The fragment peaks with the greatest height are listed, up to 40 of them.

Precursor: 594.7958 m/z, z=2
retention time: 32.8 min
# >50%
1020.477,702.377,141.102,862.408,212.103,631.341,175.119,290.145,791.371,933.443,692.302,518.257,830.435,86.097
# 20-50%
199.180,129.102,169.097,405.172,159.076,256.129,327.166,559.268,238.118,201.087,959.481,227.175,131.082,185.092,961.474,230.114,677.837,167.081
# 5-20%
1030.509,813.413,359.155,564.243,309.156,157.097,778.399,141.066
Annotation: L/I immonium = 86.097; a2 = 131.082; b2-H2O = 141.066; b2 = 159.076; y1 = 175.119; internal LI-CO = 199.180; internal AE = 201.087; b3-H2O = 212.103; internal LI = 227.175; b3 = 230.114; y2 = 290.145; b4 = 359.155; y3 = 405.172; y4 = 518.257; y5 = 631.341; y6 = 702.377; y7-NH3 = 813.413; y7 = 830.435; y8 = 959.481; y9 = 1030.509
Putative peptide: ASAEQALIDDR
Certainty: 99%
Formula: C48H81N15O20 | Theoretical neutral mass: 1187.5782 Da | Error: -1.0 ppm | Intensity explained: 51% | Cleavages seen: 9 of 10 | From protein: Parvulin-like PPIase (Pden_0899, A1B0G6) | Species: Paracoccus denitrificans | Measured neutral mass: 1187.577 Da | Residues the ladder does not order: A1-S2

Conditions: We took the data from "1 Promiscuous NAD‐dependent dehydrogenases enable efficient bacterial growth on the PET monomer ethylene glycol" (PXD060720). Sampled organism(s): Paracoccus denitrificans SD1. Sample conditions: material: cells. Proteins were subjected to digestion with trypsin. Spectra were acquired by HCD fragmentation; the instrument was Orbitrap Exploris 480.